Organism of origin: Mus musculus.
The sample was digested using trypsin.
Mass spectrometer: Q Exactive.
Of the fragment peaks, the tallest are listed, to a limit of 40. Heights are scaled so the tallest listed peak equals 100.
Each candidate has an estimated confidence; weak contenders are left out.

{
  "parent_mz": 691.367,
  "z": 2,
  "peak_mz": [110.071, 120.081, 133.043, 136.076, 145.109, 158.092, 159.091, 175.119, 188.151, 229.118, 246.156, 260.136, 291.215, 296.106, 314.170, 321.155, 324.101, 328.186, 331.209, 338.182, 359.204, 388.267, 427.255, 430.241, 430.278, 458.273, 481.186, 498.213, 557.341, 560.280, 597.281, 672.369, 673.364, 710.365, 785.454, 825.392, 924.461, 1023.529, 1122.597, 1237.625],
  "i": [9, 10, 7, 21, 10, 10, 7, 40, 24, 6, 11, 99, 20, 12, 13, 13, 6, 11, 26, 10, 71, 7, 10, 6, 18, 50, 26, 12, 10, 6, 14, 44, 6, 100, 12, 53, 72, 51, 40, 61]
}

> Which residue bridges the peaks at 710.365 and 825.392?
gap=115.027; residue=aspartate (D); residue mass=115.027

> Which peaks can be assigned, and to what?
175.12 [y1 +R], 338.18 [y2 +Y], 498.21 [y3 +C[+57.0215]], 597.28 [y4 +V], 710.37 [y5 +L], 825.39 [y6 +D], 924.46 [y7 +V], 1023.53 [y8 +V], 1122.60 [y9 +V], 260.14 [b1 +[+144.1021]-D], 359.20 [b2 +V], 458.27 [b3 +V], 557.34 [b4 +V], 672.37 [b5 +D], 785.45 [b6 +L], 158.09 [y1-17], 321.16 [y2-17], 481.19 [y3-17], 331.21 [a2], 430.28 [a3], 229.12 [internal DL], 296.11 [internal C[+57.0215]Y-28], 314.17 [internal VVD], 324.10 [internal C[+57.0215]Y], 328.19 [internal VDL], 427.26 [internal VVDL], 133.04 [imm. C(cam)], 136.08 [imm. Y], 145.11 [cleaved tag]

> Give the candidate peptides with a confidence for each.
[+144.1021]-DVVVDLVC[+57.0215]YR, 0.99